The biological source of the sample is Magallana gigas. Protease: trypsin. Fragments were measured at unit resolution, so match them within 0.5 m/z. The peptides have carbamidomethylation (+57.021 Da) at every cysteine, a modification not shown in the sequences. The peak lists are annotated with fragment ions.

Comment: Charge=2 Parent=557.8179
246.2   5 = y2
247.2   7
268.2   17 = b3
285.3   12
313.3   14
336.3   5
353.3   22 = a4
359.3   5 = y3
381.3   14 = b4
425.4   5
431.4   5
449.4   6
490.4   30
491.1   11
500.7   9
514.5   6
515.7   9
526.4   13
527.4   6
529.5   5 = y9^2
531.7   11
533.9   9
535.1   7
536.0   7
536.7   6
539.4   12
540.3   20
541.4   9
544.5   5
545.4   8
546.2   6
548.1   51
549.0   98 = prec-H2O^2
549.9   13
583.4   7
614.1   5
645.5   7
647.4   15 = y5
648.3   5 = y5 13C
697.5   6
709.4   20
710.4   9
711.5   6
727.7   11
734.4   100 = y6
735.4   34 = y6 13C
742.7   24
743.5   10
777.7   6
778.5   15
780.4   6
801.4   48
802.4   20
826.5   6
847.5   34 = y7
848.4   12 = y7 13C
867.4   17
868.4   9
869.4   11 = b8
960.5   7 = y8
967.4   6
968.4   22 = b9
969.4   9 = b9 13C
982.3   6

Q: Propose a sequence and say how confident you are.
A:
- GPLISCQLVK - 0.99